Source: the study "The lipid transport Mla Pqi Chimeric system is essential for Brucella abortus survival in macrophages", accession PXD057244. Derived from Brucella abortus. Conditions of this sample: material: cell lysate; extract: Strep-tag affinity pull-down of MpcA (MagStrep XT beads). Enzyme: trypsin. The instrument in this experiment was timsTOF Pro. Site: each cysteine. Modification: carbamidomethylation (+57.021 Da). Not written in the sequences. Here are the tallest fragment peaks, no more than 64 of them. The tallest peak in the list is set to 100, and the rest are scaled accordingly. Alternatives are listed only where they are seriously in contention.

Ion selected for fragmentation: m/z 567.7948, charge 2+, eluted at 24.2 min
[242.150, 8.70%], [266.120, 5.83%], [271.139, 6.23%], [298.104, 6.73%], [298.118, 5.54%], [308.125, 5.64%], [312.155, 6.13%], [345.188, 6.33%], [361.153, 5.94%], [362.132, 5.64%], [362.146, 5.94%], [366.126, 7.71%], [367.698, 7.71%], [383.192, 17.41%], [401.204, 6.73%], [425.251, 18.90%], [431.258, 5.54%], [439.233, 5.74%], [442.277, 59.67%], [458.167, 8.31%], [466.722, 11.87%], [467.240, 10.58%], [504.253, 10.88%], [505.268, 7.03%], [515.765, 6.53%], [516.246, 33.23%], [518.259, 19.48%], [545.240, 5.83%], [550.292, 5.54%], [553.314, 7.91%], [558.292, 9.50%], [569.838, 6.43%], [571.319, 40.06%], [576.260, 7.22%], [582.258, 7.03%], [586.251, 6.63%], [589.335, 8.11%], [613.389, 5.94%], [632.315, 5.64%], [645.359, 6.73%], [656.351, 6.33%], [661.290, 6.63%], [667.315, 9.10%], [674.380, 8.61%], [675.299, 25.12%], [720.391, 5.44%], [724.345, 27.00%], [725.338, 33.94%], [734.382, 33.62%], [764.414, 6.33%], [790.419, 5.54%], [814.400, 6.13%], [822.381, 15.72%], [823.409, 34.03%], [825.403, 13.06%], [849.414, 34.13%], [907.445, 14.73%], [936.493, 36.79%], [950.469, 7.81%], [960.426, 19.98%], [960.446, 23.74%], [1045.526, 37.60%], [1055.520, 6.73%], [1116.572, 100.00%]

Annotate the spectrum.
y4 at 442.277, y5 +E at 571.319, y6 +Y at 734.382, y6++ at 367.698, y7 +D at 849.414, y8 +T at 950.469, b4 at 401.204, y4-NH3 at 425.251, y5-H2O at 553.314, y8-H2O++ at 466.722, y9-H2O at 1045.526, b4-H2O at 383.192, b6-H2O at 675.299

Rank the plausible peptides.
ALTDYEPGLR, 0.99
Likely co-fragmented peptide: VVIVGYGSQGR (2+, m/z 567.82): y5 at 504.253, y6 at 667.315, y8 at 823.409, y9 at 936.493